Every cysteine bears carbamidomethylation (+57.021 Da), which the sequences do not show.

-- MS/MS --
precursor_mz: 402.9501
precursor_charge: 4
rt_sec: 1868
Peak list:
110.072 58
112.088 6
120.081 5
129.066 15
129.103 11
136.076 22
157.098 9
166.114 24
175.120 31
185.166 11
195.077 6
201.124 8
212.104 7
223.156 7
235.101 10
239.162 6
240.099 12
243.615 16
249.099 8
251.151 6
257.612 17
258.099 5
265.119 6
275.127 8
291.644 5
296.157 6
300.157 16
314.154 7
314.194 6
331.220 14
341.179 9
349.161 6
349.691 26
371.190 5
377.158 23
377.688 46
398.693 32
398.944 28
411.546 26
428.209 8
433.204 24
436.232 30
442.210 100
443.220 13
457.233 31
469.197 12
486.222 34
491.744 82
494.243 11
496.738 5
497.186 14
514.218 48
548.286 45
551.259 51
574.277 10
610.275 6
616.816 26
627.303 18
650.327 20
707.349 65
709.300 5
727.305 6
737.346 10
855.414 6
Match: (-17.03)-QQHHLVEYMERR, probability 99%
Mods: cyclisation to pyroglutamate on the N-terminus | Formula: C69H105N23O20S | Calculated mass: 1607.7627 Da | Precursor error: +5.3 ppm | Explained intensity: 69% | Cleavages seen: 9 of 11 | Source protein: Olfactomedin-like protein 3 (OLFML3, Q9NRN5) | Location: 22-33
Fragment ions: 442.210 [y6 2+], 491.744 [y7 2+], 110.072 [immonium H], 514.218 [b4], 377.688 [y5 2+], 548.286 [y8 2+], 486.222 [a4], 398.693 [prec-NH3 4+], 175.120 [y1], 457.233 [y10 3+], 398.944 [prec-NH3 4+ isotope], 616.816 [y9 2+], 411.546 [y9 3+], 433.204 [y6-H2O 2+], 166.114 [y2 2+], 377.158 [b3], 136.076 [immonium Y], 627.303 [b5], 257.612 [b4 2+], 497.186 [b4-NH3], 331.220 [y2], 240.099 [b2], 574.277 [y4-NH3], 737.346 [y5-NH3], 275.127 [internal-HH], 249.099 [b4-NH3 2+], 428.209 [b7 2+], 314.154 [b5 2+], 223.156 [internal-HL-CO], 212.104 [a2], 112.088 [immonium R-NH3], 251.151 [internal-HL], 296.157 [y4 2+], 349.161 [a3], 610.275 [b5-NH3], 314.194 [y2-NH3], 855.414 [b7]

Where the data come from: The analysed material came from Homo sapiens. Spectra were acquired by HCD fragmentation.